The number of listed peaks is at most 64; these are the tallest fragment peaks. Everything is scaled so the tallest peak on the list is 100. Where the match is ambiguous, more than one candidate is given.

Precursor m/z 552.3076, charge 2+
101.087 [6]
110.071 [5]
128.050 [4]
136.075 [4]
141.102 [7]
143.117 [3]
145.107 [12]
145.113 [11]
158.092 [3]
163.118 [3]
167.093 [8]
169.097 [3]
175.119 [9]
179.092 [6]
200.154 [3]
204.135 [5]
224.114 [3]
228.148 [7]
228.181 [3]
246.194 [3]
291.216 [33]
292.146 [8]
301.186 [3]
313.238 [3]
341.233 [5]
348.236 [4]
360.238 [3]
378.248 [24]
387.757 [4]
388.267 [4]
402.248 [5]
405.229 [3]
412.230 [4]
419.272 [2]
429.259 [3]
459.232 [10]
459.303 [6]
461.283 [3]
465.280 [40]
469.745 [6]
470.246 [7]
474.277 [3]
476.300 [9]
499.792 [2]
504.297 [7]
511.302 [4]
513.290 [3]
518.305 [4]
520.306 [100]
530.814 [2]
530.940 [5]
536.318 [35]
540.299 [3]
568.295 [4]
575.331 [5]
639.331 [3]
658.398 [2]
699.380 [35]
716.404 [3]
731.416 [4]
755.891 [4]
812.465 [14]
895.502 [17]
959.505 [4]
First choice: [iTRAQ4plex]-M[Oxidation]IYASSK[iTRAQ4plex]
Est. probability: 99%
PTMs: an iTRAQ 4-plex tag on the N-terminus, oxidation on M1 and an iTRAQ 4-plex tag on K7
Chemical formula: C43[13C]6H82N10[15N]2O14S
Theoretical neutral mass: 1102.5936 Da
Precursor mass error: +6.4 ppm
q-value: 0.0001
Observed mass: 1102.601 Da
Order not shown by the fragments: none
Identified fragments:
101.087 [6] = unknown
110.071 [5] = unknown
128.050 [4] = unknown
136.075 [4] = immonium Y
141.102 [7] = unknown
143.117 [3] = unknown
145.107 [12] = unknown
145.113 [11] = unknown
158.092 [3] = unknown
163.118 [3] = unknown
167.093 [8] = unknown
169.097 [3] = unknown
175.119 [9] = unknown
179.092 [6] = unknown
200.154 [3] = unknown
204.135 [5] = unknown
224.114 [3] = unknown
228.148 [7] = unknown
228.181 [3] = unknown
246.194 [3] = unknown
291.216 [33] = y1
292.146 [8] = b1
301.186 [3] = unknown
313.238 [3] = unknown
341.233 [5] = b2-CH4SO
348.236 [4] = unknown
360.238 [3] = y2-H2O
378.248 [24] = y2
387.757 [4] = unknown
388.267 [4] = unknown
402.248 [5] = unknown
405.229 [3] = b2
412.230 [4] = unknown
419.272 [2] = unknown
429.259 [3] = unknown
459.232 [10] = unknown
459.303 [6] = unknown
461.283 [3] = unknown
465.280 [40] = y3
469.745 [6] = unknown
470.246 [7] = unknown
474.277 [3] = unknown
476.300 [9] = unknown
499.792 [2] = unknown
504.297 [7] = b3-CH4SO
511.302 [4] = unknown
513.290 [3] = unknown
518.305 [4] = y4-H2O
520.306 [100] = p-CH4SO²⁺
530.814 [2] = unknown
530.940 [5] = unknown
536.318 [35] = y4
540.299 [3] = a3
568.295 [4] = b3
575.331 [5] = b4-CH4SO
639.331 [3] = b4
658.398 [2] = unknown
699.380 [35] = y5
716.404 [3] = unknown
731.416 [4] = unknown
755.891 [4] = unknown
812.465 [14] = y6
895.502 [17] = unknown
959.505 [4] = unknown

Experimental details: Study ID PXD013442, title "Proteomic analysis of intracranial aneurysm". Organism(s): Homo sapiens. Sample details: material: brain vessel tissue; groups in itraq mix: control and three intracranial aneurysm subgroups (pooled). Peptides were produced with trypsin as the protease. Fragmentation was carried out by HCD, with LTQ Orbitrap as the instrument.